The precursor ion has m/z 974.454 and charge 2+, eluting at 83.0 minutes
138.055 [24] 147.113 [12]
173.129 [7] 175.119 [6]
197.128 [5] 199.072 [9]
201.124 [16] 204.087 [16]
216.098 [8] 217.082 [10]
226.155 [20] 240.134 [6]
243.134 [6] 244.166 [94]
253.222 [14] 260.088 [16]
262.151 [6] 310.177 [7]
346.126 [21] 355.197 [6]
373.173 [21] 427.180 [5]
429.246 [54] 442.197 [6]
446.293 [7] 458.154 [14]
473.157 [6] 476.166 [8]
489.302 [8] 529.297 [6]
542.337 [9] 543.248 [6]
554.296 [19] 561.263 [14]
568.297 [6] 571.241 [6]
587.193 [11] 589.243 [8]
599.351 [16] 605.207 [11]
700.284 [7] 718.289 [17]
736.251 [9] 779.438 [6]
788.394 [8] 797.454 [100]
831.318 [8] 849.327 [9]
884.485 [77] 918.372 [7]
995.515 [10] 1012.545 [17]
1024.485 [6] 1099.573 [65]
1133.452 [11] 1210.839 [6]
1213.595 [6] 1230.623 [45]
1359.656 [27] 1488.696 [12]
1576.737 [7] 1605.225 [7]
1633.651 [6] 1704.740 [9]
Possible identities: {"LSGDSEEMSQSPTGLGQPK": "99%"}
Mods: none | Share of listed intensity explained: 77% | Cleavages seen: 14 of 18 | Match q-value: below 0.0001 | From protein: Bromodomain adjacent to zinc finger domain protein 2A (Baz2a, Q91YE5) | Protein positions: 1373-1391 | Species: Mus musculus | Precursor neutral mass: 1946.893 Da
Fragment annotation: y1 147.113 | a2 173.129 | SE-H2O internal 199.072 | b2 201.124 | SQ internal 216.098 | SE internal 217.082 | y2-H2O 226.155 | b3-H2O 240.134 | y2 244.166 | SGD internal 260.088 | SEE internal 346.126 | y3-NH3 355.197 | b4 373.173 | y4 429.246 | b5-H2O 442.197 | y5 542.337 | PTGLGQ internal 554.296 | b6-H2O 571.241 | b6 589.243 | y6 599.351 | b7-H2O 700.284 | b7 718.289 | y8-H2O 779.438 | y8 797.454 | b8-H2O 831.318 | b8 849.327 | y9 884.485 | y10-NH3 995.515 | y10 1012.545 | y11 1099.573 | b11-H2O 1133.452 | y12-NH3 1213.595 | y12 1230.623 | y13 1359.656 | y14 1488.696 | b17 1704.740

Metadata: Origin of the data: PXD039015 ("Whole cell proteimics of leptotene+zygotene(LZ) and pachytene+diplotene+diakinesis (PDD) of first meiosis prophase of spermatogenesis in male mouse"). The sample is from Mus musculus. Protease used: trypsin. Instrument: Q Exactive Plus; fragmentation: HCD.